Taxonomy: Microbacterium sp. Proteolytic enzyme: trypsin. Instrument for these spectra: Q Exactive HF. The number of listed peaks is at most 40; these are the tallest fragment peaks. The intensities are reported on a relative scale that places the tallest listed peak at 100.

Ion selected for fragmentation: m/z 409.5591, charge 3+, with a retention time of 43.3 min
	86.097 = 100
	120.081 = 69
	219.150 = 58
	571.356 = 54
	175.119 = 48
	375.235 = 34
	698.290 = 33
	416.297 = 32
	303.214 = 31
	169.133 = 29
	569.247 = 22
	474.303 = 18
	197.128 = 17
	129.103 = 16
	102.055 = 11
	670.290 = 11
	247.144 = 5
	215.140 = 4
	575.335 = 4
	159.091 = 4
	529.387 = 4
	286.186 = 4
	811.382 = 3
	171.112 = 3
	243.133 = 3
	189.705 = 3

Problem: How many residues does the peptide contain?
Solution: Residue count: 9.

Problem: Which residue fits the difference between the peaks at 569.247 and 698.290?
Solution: The distance between the peaks is 129.043, which fits the residue mass of glutamate (E), 129.043.

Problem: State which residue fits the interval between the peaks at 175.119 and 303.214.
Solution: The step is 128.095; lysine (K) has residue mass 128.095 and matches it.

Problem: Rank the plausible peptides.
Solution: [Gln->pyro-Glu]-QWRDELLKR
Conf.: 99%
Also possible: none found

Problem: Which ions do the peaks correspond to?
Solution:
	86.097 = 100 immonium L/I
	120.081 = 69 ?
	219.150 = 58 ?
	571.356 = 54 ?
	175.119 = 48 y_1
	375.235 = 34 ?
	698.290 = 33 b_5
	416.297 = 32 y_3
	303.214 = 31 y_2
	169.133 = 29 ?
	569.247 = 22 b_4
	474.303 = 18 ?
	197.128 = 17 ?
	129.103 = 16 ?
	102.055 = 11 immonium E
	670.290 = 11 a_5
	247.144 = 5 ?
	215.140 = 4 internal-EL-CO
	575.335 = 4 ?
	159.091 = 4 immonium W
	529.387 = 4 y_4
	286.186 = 4 y_2-NH3
	811.382 = 3 ?
	171.112 = 3 ?
	243.133 = 3 internal-EL
	189.705 = 3 ?

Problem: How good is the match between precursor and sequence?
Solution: The theoretical m/z is 409.5595, which gives an error of -1.0 ppm.

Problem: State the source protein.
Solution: DNA 3'-5' helicase (PWF71_12665, A0AAJ5SKJ6, Microbacterium maritypicum), residues 236 to 244; the same sequence is also encoded elsewhere (other genes: 2).

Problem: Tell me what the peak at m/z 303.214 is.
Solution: m/z 303.214 is due to y_2, that is, the last 2 residues (KR), charge 1+.